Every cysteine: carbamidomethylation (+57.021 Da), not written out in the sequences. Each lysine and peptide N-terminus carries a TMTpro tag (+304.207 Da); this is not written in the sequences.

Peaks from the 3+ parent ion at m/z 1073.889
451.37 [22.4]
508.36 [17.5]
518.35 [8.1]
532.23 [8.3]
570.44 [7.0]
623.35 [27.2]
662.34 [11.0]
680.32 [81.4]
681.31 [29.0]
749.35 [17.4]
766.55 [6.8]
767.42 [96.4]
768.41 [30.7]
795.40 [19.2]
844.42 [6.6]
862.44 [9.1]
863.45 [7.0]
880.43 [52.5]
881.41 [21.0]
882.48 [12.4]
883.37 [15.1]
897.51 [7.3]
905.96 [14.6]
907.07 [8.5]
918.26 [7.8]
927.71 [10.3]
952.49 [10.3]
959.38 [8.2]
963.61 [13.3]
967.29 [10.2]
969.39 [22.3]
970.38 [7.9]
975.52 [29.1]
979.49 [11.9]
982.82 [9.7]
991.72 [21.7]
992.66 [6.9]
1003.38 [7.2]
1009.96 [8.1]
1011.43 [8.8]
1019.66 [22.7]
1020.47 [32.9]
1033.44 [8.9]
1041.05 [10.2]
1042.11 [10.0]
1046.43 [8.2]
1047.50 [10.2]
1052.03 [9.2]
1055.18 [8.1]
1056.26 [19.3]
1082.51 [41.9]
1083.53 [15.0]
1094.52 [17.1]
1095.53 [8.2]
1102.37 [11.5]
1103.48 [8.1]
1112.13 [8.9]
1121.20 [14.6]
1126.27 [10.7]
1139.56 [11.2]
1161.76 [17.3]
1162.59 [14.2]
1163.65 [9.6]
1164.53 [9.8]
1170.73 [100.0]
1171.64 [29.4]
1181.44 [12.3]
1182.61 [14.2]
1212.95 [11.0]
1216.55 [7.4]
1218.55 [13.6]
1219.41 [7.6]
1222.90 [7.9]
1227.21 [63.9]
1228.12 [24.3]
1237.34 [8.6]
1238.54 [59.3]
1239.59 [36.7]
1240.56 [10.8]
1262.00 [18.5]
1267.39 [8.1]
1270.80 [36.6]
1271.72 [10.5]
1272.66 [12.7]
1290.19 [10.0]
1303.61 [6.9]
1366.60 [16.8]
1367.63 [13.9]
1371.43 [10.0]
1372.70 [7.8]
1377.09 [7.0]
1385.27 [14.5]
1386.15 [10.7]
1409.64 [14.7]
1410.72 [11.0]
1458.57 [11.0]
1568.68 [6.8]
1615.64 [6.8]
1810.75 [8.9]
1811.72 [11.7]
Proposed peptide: NVYNSSIGVQSDEIDLSDVLSGN(deam)GK (prob. 0.98)
Backbone bonds with an ion: 19 of 24
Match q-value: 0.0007
Protein match: Dual E2 ubiquitin-conjugating enzyme/E3 ubiquitin-protein ligase BIRC6 (BIRC6, Q9NR09)
Protein positions: 1519-1543
Neutral mass: 3218.645 Da
Stretches of unproven order: N1-V2, Y3-N4, S11-D12, E13-I14
Marked peaks: {"451.37": "y_1", "508.36": "y_2", "518.35": "b_2", "570.44": "b_8++", "623.35": "y_3", "662.34": "y_4-H2O", "680.32": "y_4", "749.35": "y_5-H2O", "767.42": "y_5", "768.41": "y_5 iso1", "795.40": "b_4", "862.44": "y_6-H2O", "880.43": "y_6", "881.41": "y_6 iso1", "905.96": "b_14++", "927.71": "y_15++", "963.61": "b_15++", "969.39": "b_6", "970.38": "b_6 iso1", "979.49": "y_7", "991.72": "y_16++", "1020.47": "b_16++", "1041.05": "y_17++", "1082.51": "b_7", "1083.53": "b_7 iso1", "1094.52": "y_8", "1095.53": "y_8 iso1", "1112.13": "b_18-H2O++", "1121.20": "b_18++", "1126.27": "y_19++", "1139.56": "b_8", "1164.53": "y_9-NH3", "1170.73": "b_19++", "1181.44": "y_9", "1212.95": "y_21++", "1227.21": "b_20++", "1238.54": "b_9", "1239.59": "b_9 iso1", "1270.80": "b_21++", "1290.19": "b_22-H2O++", "1366.60": "b_10", "1367.63": "b_10 iso1", "1385.27": "b_24++", "1409.64": "y_11", "1410.72": "y_11 iso1", "1568.68": "b_12"}

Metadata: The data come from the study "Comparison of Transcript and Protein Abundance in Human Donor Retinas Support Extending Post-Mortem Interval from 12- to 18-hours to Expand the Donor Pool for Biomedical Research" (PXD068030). Source species: Homo sapiens. Protease for the digest: trypsin. Fragmentation by CID; spectra measured on Orbitrap Eclipse. Fragment tolerance: 0.5 m/z.